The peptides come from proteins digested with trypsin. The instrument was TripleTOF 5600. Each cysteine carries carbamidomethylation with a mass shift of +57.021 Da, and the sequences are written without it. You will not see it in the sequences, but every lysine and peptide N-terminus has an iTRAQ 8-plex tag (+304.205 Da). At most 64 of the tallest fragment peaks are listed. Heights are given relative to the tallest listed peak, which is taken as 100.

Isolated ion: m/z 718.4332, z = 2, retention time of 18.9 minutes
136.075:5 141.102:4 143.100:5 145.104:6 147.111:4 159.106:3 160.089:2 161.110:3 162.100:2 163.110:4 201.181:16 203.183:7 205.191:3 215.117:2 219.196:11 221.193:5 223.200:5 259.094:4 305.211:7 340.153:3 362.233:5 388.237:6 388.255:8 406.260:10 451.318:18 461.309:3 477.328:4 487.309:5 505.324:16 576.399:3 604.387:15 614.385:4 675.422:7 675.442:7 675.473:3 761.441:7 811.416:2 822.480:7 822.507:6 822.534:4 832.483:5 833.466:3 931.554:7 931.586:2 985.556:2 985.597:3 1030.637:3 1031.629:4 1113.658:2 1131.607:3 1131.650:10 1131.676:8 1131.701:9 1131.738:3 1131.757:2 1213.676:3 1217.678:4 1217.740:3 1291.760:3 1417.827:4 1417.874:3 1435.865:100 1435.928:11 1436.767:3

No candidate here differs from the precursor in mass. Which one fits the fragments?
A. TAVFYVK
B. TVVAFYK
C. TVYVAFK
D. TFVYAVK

Chosen: B (TVVAFYK). The b and y ions that match come to 4 for A, 12 for B, 6 for C and 4 for D.

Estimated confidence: 99%
Assigned peaks: Imm-Y at 136.08; whole tag at 305.21; b1 at 406.26; y1 at 451.32; a2 at 477.33; b2-H2O at 487.31; b2 at 505.32; a3 at 576.40; b3 at 604.39; y2 at 614.39; b4 at 675.44; y3 at 761.44; b5 at 822.51; y4 at 832.48; y5 at 931.55; b6 at 985.56; y6 at 1030.64